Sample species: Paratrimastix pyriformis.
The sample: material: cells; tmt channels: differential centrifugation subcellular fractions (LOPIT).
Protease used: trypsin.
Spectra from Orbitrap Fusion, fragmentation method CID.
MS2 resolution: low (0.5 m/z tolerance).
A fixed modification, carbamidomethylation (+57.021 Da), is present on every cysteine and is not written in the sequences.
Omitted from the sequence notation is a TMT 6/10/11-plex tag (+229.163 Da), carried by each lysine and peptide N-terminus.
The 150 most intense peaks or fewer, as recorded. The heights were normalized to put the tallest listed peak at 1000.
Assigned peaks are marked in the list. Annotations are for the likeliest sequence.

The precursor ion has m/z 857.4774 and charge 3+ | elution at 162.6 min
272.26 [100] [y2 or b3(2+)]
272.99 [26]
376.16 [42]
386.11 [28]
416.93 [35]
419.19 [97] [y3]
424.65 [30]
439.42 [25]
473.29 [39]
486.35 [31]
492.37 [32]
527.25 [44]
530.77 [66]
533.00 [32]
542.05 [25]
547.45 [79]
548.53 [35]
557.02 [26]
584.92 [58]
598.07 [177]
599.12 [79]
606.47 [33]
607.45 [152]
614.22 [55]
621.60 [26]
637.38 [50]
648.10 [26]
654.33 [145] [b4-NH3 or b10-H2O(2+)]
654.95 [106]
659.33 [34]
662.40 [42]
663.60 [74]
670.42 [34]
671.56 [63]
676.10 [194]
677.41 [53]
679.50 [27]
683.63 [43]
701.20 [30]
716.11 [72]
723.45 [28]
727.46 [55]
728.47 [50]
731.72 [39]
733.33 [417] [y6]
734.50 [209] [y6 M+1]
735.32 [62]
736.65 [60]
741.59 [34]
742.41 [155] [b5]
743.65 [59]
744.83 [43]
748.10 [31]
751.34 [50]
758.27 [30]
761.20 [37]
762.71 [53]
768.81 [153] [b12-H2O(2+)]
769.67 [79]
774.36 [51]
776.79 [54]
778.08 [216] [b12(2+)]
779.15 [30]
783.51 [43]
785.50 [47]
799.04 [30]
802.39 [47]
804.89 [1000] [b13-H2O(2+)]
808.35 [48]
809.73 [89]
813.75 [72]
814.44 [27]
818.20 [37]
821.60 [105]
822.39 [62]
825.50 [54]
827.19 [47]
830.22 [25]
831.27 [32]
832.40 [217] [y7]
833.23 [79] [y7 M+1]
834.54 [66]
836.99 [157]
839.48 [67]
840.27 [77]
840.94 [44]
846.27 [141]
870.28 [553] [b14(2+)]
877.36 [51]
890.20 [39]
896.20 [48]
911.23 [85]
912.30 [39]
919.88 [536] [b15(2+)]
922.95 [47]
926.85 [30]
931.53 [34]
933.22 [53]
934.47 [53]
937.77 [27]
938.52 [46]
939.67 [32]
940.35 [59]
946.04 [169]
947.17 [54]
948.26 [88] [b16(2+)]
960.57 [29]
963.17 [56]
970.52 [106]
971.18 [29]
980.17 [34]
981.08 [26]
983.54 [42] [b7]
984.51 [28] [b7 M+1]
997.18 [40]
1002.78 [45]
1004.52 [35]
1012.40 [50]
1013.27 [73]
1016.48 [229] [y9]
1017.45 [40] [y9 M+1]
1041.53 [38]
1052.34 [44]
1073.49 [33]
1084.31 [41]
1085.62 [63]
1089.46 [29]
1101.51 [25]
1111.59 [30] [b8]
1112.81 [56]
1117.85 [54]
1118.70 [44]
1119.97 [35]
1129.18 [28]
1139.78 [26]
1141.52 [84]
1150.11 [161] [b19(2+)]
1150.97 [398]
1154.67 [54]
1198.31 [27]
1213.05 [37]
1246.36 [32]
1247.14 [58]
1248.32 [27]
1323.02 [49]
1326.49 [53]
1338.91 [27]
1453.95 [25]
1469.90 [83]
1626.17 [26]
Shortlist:
  EIAQALQQTLQTAIVGEQFPR	0.99
Mods: only the fixed ones
Chemical formula: C111[13C]4H189N30[15N]O35
Precursor mass error: +1.4 ppm
Matched intensity: 39%